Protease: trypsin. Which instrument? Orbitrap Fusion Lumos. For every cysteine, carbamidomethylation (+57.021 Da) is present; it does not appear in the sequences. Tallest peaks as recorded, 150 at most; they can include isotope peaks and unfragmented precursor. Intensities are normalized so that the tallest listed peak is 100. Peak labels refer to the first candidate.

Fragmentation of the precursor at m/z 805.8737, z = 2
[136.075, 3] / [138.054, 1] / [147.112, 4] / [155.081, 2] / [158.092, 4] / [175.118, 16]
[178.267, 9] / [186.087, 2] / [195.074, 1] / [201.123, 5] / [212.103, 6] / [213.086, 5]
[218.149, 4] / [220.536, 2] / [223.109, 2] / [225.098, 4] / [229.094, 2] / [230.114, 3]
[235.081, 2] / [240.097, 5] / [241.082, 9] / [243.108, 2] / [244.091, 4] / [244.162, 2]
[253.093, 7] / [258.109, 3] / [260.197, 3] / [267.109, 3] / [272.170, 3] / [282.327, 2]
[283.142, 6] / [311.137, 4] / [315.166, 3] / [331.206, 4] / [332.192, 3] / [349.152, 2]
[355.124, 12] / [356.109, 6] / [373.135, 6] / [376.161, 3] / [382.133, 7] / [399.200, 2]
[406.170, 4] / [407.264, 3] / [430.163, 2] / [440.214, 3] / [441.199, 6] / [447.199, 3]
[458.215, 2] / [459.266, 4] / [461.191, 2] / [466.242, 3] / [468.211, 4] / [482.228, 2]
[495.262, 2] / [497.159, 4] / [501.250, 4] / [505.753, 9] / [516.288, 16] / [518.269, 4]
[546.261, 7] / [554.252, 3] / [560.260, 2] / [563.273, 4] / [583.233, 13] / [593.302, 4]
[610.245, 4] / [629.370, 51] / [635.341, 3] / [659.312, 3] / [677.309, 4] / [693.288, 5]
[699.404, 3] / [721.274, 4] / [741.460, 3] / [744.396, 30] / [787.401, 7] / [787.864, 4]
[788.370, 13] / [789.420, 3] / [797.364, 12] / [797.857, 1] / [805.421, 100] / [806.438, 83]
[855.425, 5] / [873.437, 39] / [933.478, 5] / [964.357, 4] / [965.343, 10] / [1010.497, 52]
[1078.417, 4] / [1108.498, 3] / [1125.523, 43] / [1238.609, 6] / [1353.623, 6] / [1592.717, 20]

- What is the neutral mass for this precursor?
  (m/z − 1.00728) × 2 = 1609.733 Da.

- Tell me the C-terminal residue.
  Arginine, written R.

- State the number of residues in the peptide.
  It has 14 residues.

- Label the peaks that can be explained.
  175.118	y1 +R
331.206	y3 +GV
459.266	y4 +Q
516.288	y5 +G
629.370	y6 +I
744.396	y7 +D
873.437	y8 +E
1010.497	y9 +H
505.753	y9^2
1125.523	y10 +D
1238.609	y11 +I
1353.623	y12 +D
258.109	b2 +QE
373.135	b3 +D
158.092	y1-NH3
855.425	y8-H2O
1108.498	y10-NH3
240.097	b2-H2O
241.082	b2-NH3
355.124	b3-H2O
356.109	b3-NH3
468.211	b4-H2O
583.233	b5-H2O
721.274	b6-NH3
964.357	b8-H2O
965.343	b8-NH3
1078.417	b9-NH3
230.114	a2
797.364	parent-NH3^2
186.087	internal GQ
225.098	internal DH-CO
243.108	internal GQG
253.093	internal DH
267.109	internal HE
382.133	internal DHE
497.159	internal DHED

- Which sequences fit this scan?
  QEDIDHEDIGQGVR (99%)

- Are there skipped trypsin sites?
  No.

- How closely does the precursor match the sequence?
  Theory gives m/z 805.8739; the error is then -0.2 ppm.

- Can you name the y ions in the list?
  y1, y3, y4, y5, y6, y7, y8, y9, y10, y11 and y12.